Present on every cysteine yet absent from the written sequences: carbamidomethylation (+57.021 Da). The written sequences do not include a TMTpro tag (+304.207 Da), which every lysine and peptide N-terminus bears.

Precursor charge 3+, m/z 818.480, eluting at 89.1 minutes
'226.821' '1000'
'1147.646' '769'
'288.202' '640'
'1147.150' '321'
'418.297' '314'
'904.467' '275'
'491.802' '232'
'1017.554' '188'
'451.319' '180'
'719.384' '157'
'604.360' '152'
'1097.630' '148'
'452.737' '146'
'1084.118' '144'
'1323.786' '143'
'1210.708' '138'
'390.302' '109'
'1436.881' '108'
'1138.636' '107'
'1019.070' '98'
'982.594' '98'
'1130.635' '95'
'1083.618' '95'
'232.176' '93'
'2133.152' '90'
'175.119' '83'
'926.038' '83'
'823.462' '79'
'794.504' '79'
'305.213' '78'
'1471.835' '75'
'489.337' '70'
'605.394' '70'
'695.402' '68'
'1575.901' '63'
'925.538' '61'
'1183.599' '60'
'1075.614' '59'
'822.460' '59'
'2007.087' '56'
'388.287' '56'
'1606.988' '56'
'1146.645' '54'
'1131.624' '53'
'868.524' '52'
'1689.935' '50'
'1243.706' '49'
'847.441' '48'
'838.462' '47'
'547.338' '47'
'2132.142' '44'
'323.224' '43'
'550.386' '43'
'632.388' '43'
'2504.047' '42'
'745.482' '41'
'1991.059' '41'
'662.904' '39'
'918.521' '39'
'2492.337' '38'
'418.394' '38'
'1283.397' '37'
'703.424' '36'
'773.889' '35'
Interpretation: IADDQGLLLLDFKDLR (99%)
Molecular formula: C99[13C]14H187N23[15N]4O32; Intensity explained: 47%; Cleavages seen: 13 of 15; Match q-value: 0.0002; Neutral mass: 2452.418 Da; Residues whose order the peaks leave open: F12-D14
Explained peaks: y1 = 175.119, y2 = 288.202, y5 = 982.594, y5^2 = 491.802, y6 = 1097.630, y7 = 1210.708, y8 = 1323.786, y9 = 1436.881, y11 = 1606.988, y13^2 = 925.538, b1 = 418.297, b2 = 489.337, b3 = 604.360, b4 = 719.384, b5 = 847.441, b6 = 904.467, b7 = 1017.554, b8 = 1130.635, b9 = 1243.706, b11 = 1471.835, b14^2 = 1083.618, a1 = 390.302, int(DFK) = 695.402, tag ion = 305.213, y13^2 isotope = 926.038, b14^2 isotope = 1084.118

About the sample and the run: The sample was digested using trypsin. Instrument | Orbitrap Fusion Lumos.